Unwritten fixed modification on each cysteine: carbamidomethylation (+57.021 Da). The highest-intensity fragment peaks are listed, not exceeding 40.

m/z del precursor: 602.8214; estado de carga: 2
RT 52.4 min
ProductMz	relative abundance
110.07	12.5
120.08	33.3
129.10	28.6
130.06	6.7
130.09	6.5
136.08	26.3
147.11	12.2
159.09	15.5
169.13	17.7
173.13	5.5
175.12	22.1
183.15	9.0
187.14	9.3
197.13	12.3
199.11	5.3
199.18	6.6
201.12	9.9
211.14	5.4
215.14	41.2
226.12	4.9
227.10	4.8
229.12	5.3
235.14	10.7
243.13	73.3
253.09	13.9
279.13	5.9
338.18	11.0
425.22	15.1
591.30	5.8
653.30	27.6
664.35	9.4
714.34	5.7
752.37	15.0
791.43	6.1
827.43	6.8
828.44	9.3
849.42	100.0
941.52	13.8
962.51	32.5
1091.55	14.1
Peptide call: IELPVWEYR
Conf.: 99%
Modified residues: none | Theoretical neutral mass: 1203.6288 Da | Precursor error: -0.5 ppm | Intensity explained: 65% | Backbone bonds with an ion: 7 of 8 | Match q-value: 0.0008 | Observed mass: 1203.628 Da | Residues whose order the peaks leave open: W6-E7
Marked peaks:
175.12 → y1
338.18 → y2
653.30 → y4
752.37 → y5
849.42 → y6
425.22 → y6++
962.51 → y7
1091.55 → y8
243.13 → b2
215.14 → a2
169.13 → internal PV-CO
183.15 → internal LP-CO
197.13 → internal PV
211.14 → internal LP
136.08 → immonium Y
159.09 → immonium W

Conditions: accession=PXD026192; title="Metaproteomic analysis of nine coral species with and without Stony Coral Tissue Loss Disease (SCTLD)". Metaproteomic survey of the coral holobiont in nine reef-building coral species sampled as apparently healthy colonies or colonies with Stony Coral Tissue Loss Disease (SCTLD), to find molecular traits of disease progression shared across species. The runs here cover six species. Sample conditions: organism: Dichocoenia stokesii; material: coral nubbin (tissue with skeleton). The protease used was trypsin. The experiment used Orbitrap Fusion Lumos as its mass spectrometer.